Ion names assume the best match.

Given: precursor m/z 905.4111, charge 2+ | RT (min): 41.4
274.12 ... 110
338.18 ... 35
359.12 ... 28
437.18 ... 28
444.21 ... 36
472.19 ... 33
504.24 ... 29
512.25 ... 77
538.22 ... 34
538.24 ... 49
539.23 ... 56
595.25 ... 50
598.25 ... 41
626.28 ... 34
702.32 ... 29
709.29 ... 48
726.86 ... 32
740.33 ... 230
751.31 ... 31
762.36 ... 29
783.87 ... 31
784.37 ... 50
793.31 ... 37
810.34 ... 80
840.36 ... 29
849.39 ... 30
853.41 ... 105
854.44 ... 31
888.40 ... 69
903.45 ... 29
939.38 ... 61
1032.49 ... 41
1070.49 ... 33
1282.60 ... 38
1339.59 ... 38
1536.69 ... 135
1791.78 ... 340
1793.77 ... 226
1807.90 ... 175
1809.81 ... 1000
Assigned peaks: y2+ +YR 338.18 | y4+ +SS 512.25 | y5+ +N 626.28 | y6+ +N 740.33 | y7+ +I 853.41 | y13+ 1536.69 | b2+ +LC[+57.0215] 274.12 | b3+ +Y 437.18 | b4+ +T 538.24 | b5+ +G 595.25 | b6+ +N 709.29 | b7+ +T 810.34 | b9+ +FI 1070.49 | y14-NH3++ 840.36 | b7-NH3+ 793.31 | b8-H2O+ 939.38 | parent+ 1809.81
Shortlist:
- LC[+57.0215]YTGNTFINNSSYR: 0.99
Theoretical neutral mass: 1808.8152 Da
Intensity explained: 59%
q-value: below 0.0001
Observed mass: 1808.808 Da
Order not fixed by the main ion series: L1-C2, Y14-R15

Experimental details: Digestion was done with trypsin.